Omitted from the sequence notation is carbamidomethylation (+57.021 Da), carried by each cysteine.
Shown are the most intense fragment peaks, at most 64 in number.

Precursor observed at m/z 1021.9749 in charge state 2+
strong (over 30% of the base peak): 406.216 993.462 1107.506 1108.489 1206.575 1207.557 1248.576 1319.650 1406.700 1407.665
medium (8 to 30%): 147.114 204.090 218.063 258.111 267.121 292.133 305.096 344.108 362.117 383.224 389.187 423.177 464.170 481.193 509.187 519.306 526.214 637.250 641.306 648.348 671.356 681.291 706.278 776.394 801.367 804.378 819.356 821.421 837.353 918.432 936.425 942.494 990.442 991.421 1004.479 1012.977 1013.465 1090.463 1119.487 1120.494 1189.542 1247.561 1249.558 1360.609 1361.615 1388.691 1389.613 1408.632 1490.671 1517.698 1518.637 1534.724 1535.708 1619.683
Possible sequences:
- CGSGFQSIVNGCQEICVK (firm, 99%)
Theoretical neutral mass: 2041.9020 Da
Precursor mass error: +16.3 ppm
Protein match: 3-ketoacyl-CoA thiolase, mitochondrial (ACAA2, P42765)
Taxon: Homo sapiens
Observed mass: 2041.935 Da
Peptide ends: one end was not made by the enzyme
Fragment annotation: 147.11: y1, 406.22: y3, 519.31: y4, 648.35: y5, 776.39: y6, 993.46: y8, 1206.58: y10, 1319.65: y11, 1406.70: y12, 1534.72: y13, 218.06: b2, 305.10: b3, 362.12: b4, 509.19: b5, 637.25: b6, 837.35: b8, 936.43: b9, 1107.51: b11, 389.19: y3-NH3, 1189.54: y10-NH3, 1388.69: y12-H2O, 1517.70: y13-NH3, 344.11: b4-H2O, 706.28: b7-H2O, 819.36: b8-H2O, 918.43: b9-H2O, 1090.46: b11-NH3, 1619.68: b15-H2O, 481.19: a5, 1012.98: parent-H2O(2+), 1013.47: parent-NH3(2+), 258.11: internal QE, 292.13: internal SGF

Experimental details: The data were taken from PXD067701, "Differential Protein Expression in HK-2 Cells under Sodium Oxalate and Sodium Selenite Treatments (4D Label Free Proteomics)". The biological material was derived from Homo sapiens. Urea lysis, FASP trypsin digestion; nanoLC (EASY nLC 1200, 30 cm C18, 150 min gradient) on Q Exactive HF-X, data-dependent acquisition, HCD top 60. Sample conditions: strain: HK-2; material: cells. Digestion: trypsin. Ions fragmented via HCD.